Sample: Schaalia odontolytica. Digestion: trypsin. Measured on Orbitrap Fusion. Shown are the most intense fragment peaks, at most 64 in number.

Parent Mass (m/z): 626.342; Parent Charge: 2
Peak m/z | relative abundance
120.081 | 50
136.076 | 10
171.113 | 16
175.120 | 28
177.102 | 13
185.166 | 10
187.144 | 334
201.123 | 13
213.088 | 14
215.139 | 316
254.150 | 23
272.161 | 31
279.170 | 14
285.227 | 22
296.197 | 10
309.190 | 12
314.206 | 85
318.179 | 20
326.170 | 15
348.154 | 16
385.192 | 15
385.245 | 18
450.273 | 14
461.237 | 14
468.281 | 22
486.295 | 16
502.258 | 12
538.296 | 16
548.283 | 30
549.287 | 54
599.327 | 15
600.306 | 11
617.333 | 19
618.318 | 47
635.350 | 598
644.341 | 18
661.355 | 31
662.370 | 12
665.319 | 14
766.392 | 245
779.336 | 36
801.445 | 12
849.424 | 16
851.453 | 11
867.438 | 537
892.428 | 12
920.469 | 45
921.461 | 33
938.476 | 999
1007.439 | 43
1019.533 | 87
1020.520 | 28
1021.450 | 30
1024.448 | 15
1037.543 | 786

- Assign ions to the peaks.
  imm. Y 136.076, internal VA 171.113, y1 175.120, a2 187.144, b2 215.139, internal VAT-18 254.150, internal VAT 272.161, b3-18 296.197, b3 314.206, y5^2 318.179, internal PSY 348.154, b4 385.245, internal PSYL 461.237, b5-18 468.281, b5 486.295, y4 538.296, b6-18 599.327, b6 617.333, y5-17 618.318, y5 635.350, y6 766.392, y7-18 849.424, y7 867.438, y8-18 920.469, y8 938.476, y9-18 1019.533, y9-17 1020.520, y9 1037.543

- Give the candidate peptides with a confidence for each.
  TLVATMPSYLR
Assignment confidence: 99%

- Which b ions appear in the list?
  b2, b3, b4, b5 and b6.